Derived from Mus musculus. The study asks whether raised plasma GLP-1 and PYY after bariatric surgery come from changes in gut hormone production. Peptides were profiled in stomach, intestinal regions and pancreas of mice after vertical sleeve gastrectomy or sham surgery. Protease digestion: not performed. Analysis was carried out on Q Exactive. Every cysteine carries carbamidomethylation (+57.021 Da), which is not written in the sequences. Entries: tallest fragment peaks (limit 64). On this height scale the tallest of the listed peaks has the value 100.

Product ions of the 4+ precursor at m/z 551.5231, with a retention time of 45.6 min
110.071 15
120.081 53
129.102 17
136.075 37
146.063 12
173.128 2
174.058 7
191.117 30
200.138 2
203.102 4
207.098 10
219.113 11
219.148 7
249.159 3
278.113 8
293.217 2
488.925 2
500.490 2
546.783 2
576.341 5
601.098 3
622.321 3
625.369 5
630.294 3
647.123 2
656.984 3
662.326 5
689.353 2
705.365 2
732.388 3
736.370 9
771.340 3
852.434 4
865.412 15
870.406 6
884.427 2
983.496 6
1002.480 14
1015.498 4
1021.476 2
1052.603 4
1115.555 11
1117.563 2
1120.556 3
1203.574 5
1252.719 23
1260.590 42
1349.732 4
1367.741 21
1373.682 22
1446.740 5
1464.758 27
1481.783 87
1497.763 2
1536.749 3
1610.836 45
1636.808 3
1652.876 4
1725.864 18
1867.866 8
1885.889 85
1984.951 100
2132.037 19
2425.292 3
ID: AFVCDIRPEIHENYRING [99%]
Elemental formula: C96H147N29O29S; Calculated mass: 2202.0640 Da; Cleavages seen: 11 of 17; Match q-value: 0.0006; Protein: V-type proton ATPase subunit G 1 (Atp6v1g1, Q9CR51); Protein positions: 101-118; Precursor neutral mass: 2202.063 Da
Fragment ions: y_5+ at 622.321; y_6+ at 736.370; y_7+ at 865.412; y_8+ at 1002.480; y_9+ at 1115.555; y_12+ at 1497.763; y_13+ at 1610.836; y_14+ at 1725.864; y_15+ at 1885.889; y_16+ at 1984.951; y_16+++ at 662.326; y_17+ at 2132.037; b_2+ at 219.113; y_15-H2O+ at 1867.866; a_2+ at 191.117; internal NY at 278.113; immonium H at 110.071; immonium F at 120.081; immonium Y at 136.075